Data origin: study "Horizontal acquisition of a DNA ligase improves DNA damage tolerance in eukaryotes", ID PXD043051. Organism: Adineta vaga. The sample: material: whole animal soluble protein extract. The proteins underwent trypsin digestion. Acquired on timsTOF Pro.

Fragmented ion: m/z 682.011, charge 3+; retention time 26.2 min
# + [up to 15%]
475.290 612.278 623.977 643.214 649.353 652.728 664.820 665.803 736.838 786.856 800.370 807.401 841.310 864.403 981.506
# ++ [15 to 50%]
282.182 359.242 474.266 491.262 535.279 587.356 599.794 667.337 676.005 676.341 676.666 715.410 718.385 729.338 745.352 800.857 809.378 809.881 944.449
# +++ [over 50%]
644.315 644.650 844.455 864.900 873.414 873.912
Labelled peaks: 282.182 b2-NH3, 359.242 y3, 474.266 y4, 491.262 y8++, 587.356 y5, 644.315 y15+++, 644.650 y15+++ isotope, 676.005 p-H2O+++, 676.341 p-NH3+++, 715.410 y6, 718.385 b5, 729.338 b11++, 736.838 y12-NH3++, 745.352 y12++, 800.370 y13-H2O++, 800.857 y13-NH3++, 809.378 y13++, 809.881 y13++ isotope, 844.455 y7, 864.403 y14-H2O++, 864.900 y14-NH3++, 873.414 y14++, 873.912 y14++ isotope, 981.506 y8
Putative peptide: LK[Carbamidomethyl]QQYEESHEQIDALR (favoured, 70%); something unlisted (outside chance, 30%)
Precursor neutral mass: 2043.011 Da